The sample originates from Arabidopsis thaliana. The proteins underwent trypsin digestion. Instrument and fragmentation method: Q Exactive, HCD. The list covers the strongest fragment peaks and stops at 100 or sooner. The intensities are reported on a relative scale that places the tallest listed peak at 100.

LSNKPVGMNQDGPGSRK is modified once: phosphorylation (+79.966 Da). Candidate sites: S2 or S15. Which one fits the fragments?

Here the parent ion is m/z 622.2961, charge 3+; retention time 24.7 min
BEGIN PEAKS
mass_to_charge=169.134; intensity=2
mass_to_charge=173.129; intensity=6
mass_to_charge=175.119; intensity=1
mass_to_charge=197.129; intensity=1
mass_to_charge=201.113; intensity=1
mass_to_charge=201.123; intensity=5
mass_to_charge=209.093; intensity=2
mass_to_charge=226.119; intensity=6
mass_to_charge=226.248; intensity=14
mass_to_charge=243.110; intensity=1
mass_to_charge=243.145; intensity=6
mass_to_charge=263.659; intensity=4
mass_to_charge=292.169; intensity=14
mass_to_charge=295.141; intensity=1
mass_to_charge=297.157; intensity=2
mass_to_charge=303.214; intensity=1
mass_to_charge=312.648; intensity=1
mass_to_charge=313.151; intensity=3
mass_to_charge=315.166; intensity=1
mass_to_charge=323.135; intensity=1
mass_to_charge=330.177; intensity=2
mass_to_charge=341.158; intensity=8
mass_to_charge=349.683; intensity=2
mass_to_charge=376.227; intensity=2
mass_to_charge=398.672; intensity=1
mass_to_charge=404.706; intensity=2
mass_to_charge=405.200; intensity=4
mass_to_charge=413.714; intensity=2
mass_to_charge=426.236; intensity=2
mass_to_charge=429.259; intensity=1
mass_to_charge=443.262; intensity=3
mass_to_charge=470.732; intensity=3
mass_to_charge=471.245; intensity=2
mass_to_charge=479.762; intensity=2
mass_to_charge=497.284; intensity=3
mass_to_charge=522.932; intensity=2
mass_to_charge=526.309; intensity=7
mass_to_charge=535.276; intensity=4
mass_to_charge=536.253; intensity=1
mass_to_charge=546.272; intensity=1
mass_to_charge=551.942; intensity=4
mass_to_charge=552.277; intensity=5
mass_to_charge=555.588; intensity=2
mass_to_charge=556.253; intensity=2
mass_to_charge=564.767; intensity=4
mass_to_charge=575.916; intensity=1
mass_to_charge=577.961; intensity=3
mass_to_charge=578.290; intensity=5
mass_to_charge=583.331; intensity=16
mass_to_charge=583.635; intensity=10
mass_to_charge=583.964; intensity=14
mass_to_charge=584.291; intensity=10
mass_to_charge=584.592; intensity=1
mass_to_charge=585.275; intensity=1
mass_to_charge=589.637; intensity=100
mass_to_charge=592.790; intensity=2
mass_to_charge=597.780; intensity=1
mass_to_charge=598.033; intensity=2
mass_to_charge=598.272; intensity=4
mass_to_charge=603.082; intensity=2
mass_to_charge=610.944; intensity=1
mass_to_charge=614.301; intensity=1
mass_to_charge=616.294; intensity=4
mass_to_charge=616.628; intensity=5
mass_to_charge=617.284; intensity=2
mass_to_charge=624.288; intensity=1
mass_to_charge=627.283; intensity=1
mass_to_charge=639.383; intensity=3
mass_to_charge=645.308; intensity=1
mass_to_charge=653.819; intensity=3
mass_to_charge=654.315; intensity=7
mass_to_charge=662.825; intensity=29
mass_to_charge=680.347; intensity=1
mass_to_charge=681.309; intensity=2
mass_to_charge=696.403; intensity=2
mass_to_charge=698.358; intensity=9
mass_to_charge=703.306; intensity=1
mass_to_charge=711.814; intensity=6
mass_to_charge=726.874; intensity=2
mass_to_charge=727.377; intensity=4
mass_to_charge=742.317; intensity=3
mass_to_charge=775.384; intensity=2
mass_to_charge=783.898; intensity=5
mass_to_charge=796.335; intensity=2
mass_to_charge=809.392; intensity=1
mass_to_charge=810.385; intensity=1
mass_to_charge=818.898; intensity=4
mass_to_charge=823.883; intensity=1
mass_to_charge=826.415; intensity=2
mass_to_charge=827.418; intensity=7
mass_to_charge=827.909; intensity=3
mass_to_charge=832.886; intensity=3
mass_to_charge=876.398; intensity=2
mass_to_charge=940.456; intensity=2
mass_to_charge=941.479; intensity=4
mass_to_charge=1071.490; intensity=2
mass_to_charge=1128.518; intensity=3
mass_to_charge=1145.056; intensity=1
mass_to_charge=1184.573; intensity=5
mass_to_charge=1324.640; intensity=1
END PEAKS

Ion(s) b2 at 201.123, y6++ at 341.158 and y13++ at 711.814: match for S15, no match for S2. S15 is the modified position, so the peptide reads LSNKPVGMNQDGPGS[Phospho]RK.

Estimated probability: 99%
Ions assigned:
y2 +RK: 303.214
y5 +PGS[Phospho]: 624.288
y5++: 312.648
y6 +G: 681.309
y6++: 341.158
y7 +D: 796.335
y7++: 398.672
y13++: 711.814
y15++ +NK: 832.886
y15+++: 555.588
y16++ +S: 876.398
b2 +LS: 201.123
b3 +N: 315.166
b4 +K: 443.262
b6 +PV: 639.383
b7 +G: 696.403
b9 +MN: 941.479
b9++: 471.245
b10++ +Q: 535.276
b11 +D: 1184.573
b11++: 592.790
y4-H3PO4: 429.259
y5-H3PO4: 526.309
y5-H3PO4++: 263.659
y6-H3PO4: 583.331
y6-H3PO4++: 292.169
y7-H3PO4: 698.358
y7-H3PO4++: 349.683
y8-H3PO4: 826.415
y8-H3PO4++: 413.714
y9-H3PO4: 940.456
y9-H3PO4++: 470.732
y10-H3PO4++: 536.253
y11-H3PO4: 1128.518
y11-H3PO4++: 564.767
y12-H3PO4++: 614.301
y13-H3PO4: 1324.640
y13-H3PO4++: 662.825
y13-NH3++: 703.306
y14-H3PO4++: 726.874
y15-H3PO4++: 783.898
y15-H2O++: 823.883
y16-H3PO4++: 827.418
b3-H2O: 297.157
b4-NH3: 426.236
a2: 173.129
prec-H3PO4+++: 589.637
prec-H2O+++: 616.294
int. PV-CO: 169.134
int. PV: 197.129
int. NQ: 243.110
int. NK: 243.145
int. SNK: 330.177
prec-H2O+++ M+1: 616.628
y14-H3PO4++ M+1: 727.377